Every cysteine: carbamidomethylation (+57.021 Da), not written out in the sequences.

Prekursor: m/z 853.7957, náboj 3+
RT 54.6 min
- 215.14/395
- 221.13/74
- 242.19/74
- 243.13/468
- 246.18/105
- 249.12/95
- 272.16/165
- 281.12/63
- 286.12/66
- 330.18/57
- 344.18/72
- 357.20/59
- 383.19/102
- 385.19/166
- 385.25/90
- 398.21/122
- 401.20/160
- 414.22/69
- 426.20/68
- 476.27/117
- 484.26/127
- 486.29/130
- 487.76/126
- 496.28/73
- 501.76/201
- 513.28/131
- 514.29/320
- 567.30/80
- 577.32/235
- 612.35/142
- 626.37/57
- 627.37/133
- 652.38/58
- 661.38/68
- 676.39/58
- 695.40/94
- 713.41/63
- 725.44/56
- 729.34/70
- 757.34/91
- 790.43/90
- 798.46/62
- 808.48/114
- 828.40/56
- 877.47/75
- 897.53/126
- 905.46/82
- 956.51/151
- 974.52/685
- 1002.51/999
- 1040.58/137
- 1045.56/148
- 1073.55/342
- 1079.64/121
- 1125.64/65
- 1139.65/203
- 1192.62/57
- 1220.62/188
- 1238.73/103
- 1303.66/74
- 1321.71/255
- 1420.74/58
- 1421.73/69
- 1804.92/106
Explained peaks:
246.18: y2 +VK
476.27: y4 +TE
577.32: y5 +T
676.39: y6 +V
790.43: y7 +N
905.46: y8 +S[Formyl]
1002.51: y9 +P
501.76: y9++
1073.55: y10 +A
1220.62: y11 +F
1420.74: y13 +VT
1804.92: y17
243.13: b2 +IE
344.18: b3 +T
401.20: b4 +G
514.29: b5 +I
627.37: b6 +I
1040.58: b10
1139.65: b11 +V
1238.73: b12 +V
330.18: y6-NH3++
1303.66: y12-H2O
383.19: b4-H2O
496.28: b5-H2O
661.38: b13-H2O++
215.14: a2
486.29: a5
221.13: int. TF-CO
242.19: int. IK
249.12: int. TF
272.16: int. TGI
286.12: int. PGM
385.19: int. PGMV
385.25: int. TGII
414.22: int. KPGM
426.20: int. PS[Formyl]NV
484.26: int. PGMVV
1421.73: y13 iso1
Match: IETGIIKPGMVVTFAPS[Formyl]NVTTEVK, possible, 40%; alternatively IETGIIKPGMVVT[Formyl]FAPSNVTTEVK, unlikely, 35%
The site of the modification is ambiguous.
Observed mass: 2558.365 Da

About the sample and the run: The origin of the sample is Fusarium graminearum. Conditions of this sample: extract: stress granule-enriched fraction. The enzyme used for digestion was trypsin. Instrument used: Q Exactive.